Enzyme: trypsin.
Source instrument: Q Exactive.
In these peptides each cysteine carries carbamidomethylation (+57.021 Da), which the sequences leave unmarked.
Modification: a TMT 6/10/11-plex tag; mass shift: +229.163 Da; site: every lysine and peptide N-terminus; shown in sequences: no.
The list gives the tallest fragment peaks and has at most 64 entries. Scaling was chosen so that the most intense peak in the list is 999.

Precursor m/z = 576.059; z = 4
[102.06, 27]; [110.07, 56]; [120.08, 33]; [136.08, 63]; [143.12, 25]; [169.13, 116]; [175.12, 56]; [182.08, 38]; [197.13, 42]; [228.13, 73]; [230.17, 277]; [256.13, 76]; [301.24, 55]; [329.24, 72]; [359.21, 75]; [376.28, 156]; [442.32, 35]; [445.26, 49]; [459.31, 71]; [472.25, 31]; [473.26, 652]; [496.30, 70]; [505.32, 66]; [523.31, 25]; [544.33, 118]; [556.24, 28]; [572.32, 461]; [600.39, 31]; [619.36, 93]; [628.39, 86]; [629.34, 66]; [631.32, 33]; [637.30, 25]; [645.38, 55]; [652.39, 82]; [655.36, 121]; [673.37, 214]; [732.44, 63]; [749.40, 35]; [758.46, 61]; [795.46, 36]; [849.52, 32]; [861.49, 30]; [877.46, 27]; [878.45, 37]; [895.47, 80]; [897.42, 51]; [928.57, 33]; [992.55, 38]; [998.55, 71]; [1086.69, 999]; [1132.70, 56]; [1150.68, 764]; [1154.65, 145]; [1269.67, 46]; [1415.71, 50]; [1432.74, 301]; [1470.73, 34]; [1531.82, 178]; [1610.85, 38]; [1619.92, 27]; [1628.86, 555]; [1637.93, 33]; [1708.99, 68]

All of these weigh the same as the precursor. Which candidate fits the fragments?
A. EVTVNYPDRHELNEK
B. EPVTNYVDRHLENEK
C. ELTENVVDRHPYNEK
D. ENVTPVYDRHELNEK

Candidate D.

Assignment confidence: secure, 99%
What each peak is:
immonium E 102.06
immonium H 110.07
immonium Y 136.08
PV-CO internal 169.13
PV internal 197.13
LN internal 228.13
cleaved tag 230.17
b1 359.21
y1 376.28
a2 445.26
b2 473.26
y2 505.32
a3 544.33
b3 572.32
y3 619.36
PVYDR internal 631.32
a4 645.38
b4-H2O 655.36
b4 673.37
y4 732.44
y5 861.49
y6 998.55
y7 1154.65
y8 1269.67
y9-NH3 1415.71
y9 1432.74
y11-H2O 1610.85
y11 1628.86